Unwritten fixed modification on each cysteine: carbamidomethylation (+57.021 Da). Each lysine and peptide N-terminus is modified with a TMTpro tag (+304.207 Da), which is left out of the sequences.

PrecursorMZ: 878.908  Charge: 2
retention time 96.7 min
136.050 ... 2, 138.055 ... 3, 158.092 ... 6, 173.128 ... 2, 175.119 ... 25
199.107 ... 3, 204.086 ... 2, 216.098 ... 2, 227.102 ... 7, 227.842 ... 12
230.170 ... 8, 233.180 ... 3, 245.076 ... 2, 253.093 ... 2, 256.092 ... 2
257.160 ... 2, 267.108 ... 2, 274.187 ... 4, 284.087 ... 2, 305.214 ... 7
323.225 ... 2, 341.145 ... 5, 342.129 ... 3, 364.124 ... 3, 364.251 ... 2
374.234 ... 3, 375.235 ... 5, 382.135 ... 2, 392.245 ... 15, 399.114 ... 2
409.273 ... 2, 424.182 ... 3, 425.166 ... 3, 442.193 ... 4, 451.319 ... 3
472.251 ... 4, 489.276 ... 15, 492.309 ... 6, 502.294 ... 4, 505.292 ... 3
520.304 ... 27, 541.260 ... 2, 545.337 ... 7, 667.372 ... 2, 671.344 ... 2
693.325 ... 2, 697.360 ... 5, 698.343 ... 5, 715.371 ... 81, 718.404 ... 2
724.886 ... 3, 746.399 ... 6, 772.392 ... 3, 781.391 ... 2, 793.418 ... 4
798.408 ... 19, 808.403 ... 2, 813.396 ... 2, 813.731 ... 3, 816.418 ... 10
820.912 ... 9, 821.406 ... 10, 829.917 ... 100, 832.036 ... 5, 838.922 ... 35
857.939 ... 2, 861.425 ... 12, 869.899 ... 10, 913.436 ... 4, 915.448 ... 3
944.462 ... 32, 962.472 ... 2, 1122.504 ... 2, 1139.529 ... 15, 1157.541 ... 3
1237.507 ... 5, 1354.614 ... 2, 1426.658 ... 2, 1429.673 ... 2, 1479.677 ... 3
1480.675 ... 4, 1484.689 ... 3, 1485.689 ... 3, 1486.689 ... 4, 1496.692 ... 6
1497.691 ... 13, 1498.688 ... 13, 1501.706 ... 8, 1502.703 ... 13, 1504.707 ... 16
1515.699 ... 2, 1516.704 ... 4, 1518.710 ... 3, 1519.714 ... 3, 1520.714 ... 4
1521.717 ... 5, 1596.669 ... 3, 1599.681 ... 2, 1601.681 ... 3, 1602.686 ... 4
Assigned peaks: 175.119 [y1+ +R]; 274.187 [y2+ +V]; 375.235 [y3+ +T]; 489.276 [y4+ +N]; 715.371 [y6+ +PE]; 1237.507 [y10+]; 392.245 [b1+ +S]; 520.304 [b2+ +Q]; 746.399 [b4+ +PE]; 861.425 [b5+ +D]; 158.092 [y1-NH3+]; 257.160 [y2-NH3+]; 472.251 [y4-NH3+]; 697.360 [y6-H2O+]; 698.343 [y6-NH3+]; 798.408 [y7-H3PO4+]; 913.436 [y8-H3PO4+]; 1139.529 [y10-H3PO4+]; 502.294 [b2-H2O+]; 944.462 [b6-H3PO4+]; 364.251 [a1+]; 492.309 [a2+]; 718.404 [a4+]; 829.917 [parent-H3PO4++]; 869.899 [parent-H2O++]; 199.107 [int PE-CO]; 216.098 [int NT]; 227.102 [int PE]; 245.076 [int ED]; 341.145 [int PEN]; 342.129 [int PED]; 442.193 [int PENT]; 541.260 [int PENTV]; 305.214 [intact tag]
Match: SQPEDT[Phospho]PENTVR [very high, 99%]
Modified residues: phosphorylation on T6 | Chemical formula: C63[13C]7H115N18[15N]2O30P | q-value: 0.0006 | Protein: Sickle tail protein homolog (KIAA1217, Q5T5P2) | Location: 1628-1639 | Species: Homo sapiens | Measured neutral mass: 1755.801 Da | Order not shown by the fragments: P3-E4, P7-E8

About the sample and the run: The sample comes from Homo sapiens. Recorded for this sample: method: TMTpro 18-plex, Orbitrap HCD MS2. Proteolysis: trypsin. The technique used to fragment the peptides was HCD.